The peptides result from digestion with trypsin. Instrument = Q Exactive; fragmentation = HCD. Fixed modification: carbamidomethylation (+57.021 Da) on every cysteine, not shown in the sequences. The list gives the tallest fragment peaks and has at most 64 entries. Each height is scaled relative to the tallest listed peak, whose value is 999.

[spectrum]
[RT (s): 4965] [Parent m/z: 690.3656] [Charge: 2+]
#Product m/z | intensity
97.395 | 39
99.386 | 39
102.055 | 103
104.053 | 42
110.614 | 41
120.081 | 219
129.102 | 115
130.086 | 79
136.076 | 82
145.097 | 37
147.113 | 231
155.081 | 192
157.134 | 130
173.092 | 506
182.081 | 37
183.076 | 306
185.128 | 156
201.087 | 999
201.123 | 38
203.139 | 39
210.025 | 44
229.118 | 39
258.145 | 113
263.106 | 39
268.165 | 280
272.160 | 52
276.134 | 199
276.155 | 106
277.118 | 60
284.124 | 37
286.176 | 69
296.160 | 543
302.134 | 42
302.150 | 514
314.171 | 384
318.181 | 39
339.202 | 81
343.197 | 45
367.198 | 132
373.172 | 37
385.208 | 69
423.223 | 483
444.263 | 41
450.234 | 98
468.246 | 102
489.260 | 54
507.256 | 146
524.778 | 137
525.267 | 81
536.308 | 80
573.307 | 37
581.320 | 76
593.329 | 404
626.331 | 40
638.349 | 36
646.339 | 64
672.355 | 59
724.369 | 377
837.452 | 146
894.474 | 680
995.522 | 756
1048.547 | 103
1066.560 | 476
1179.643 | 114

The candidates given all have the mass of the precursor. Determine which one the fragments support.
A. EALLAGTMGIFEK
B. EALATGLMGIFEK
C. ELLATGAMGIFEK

Choice B (EALATGLMGIFEK).

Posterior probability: 0.99
Ion assignments: 102.055 -> a1, 104.053 -> immonium M, 120.081 -> immonium F, 129.102 -> y1-H2O, 130.086 -> y1-NH3, 147.113 -> y1, 157.134 -> internal-AL-CO, 173.092 -> a2, 183.076 -> b2-H2O, 185.128 -> internal-AL, 201.087 -> b2, 258.145 -> y2-H2O, 272.160 -> internal-TGL, 276.155 -> y2, 277.118 -> internal-FE, 286.176 -> a3, 296.160 -> b3-H2O, 314.171 -> b3, 318.181 -> internal-GIF, 343.197 -> internal-LATG, 367.198 -> b4-H2O, 385.208 -> b4, 423.223 -> y3, 468.246 -> b5-H2O, 489.260 -> y9-H2O^2, 524.778 -> y10-H2O^2, 525.267 -> b6-H2O, 536.308 -> y4, 581.320 -> y11-H2O^2, 593.329 -> y5, 638.349 -> b7-H2O, 724.369 -> y6, 837.452 -> y7, 894.474 -> y8, 995.522 -> y9, 1048.547 -> y10-H2O, 1066.560 -> y10, 1179.643 -> y11